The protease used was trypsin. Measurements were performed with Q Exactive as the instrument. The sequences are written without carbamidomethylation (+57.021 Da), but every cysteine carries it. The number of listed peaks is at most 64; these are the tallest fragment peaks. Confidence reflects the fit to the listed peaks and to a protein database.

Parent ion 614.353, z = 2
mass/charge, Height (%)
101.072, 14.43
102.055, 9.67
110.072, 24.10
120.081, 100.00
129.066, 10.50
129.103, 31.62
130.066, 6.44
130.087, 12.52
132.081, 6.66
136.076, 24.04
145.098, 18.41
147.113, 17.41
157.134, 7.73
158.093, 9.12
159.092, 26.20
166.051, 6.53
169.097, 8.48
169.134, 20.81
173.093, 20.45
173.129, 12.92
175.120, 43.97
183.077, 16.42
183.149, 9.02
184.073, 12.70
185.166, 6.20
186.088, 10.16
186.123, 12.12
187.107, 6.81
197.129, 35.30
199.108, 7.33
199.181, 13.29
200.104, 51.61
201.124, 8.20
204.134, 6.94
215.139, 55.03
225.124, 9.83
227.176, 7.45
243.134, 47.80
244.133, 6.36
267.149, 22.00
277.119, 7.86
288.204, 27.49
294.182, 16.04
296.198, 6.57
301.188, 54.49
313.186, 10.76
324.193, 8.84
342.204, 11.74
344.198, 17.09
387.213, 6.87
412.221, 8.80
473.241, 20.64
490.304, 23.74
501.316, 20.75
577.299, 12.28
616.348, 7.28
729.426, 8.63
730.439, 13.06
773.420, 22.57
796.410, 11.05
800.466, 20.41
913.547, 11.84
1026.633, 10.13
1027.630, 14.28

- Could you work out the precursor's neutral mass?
  It is 1226.691 Da, since (m/z − 1.00728) × 2 gives that value.

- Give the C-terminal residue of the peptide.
  The residue is lysine (K).

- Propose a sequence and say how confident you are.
  EIVLPVFEPGK
ID confidence: 99%
Competing matches: none

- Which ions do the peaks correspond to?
  147.113 [y1], 204.134 [y2], 301.188 [y3], 577.299 [y5], 773.420 [y7], 387.213 [y7^2], 243.134 [b2], 342.204 [b3], 129.103 [y1-H2O], 130.087 [y1-NH3], 186.123 [y2-H2O], 187.107 [y2-NH3], 412.221 [y4-H2O], 225.124 [b2-H2O], 324.193 [b3-H2O], 102.055 [a1], 215.139 [a2], 344.198 [int. PVF], 473.241 [int. PVFE], 120.081 [immonium F]

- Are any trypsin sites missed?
  The peptide contains none.

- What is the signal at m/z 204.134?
  The peak at m/z 204.134 is the ion y2, which here means the last 2 residues (GK), charge 1+.

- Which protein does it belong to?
  Presequence protease, mitochondrial (NCU11027, V5IP54), residues 967 to 977.